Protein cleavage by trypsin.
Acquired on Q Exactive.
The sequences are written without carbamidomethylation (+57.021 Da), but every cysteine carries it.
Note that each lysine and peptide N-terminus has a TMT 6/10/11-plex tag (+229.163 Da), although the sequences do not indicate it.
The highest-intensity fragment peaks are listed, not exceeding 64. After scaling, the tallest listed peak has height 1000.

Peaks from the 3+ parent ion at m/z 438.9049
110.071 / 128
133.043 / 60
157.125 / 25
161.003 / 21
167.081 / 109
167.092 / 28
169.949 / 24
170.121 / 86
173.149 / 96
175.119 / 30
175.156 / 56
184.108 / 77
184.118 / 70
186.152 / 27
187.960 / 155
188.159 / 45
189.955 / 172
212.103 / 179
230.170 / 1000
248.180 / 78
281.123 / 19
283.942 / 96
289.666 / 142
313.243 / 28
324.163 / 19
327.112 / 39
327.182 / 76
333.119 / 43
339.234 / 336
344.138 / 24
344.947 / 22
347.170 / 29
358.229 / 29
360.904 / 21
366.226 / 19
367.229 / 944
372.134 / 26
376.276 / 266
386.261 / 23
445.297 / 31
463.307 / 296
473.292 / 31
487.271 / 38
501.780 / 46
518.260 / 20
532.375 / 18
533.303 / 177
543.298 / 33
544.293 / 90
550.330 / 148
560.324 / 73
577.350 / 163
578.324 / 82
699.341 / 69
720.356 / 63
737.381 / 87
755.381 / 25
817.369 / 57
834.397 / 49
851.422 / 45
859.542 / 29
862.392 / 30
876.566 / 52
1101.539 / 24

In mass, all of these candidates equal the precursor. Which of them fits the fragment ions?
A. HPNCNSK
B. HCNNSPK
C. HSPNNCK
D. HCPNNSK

Option A: HPNCNSK.

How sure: 0.99
Peak identities:
376.276,y1
463.307,y2
577.350,y3
737.381,y4
851.422,y5
367.229,b1
184.118,b1(2+)
578.324,b3
289.666,b3(2+)
445.297,y2-H2O
339.234,a1
550.330,a3
184.108,int PN-CO
212.103,int PN
372.134,int PNC
110.071,imm H
133.043,imm C(cam)
230.170,tag ion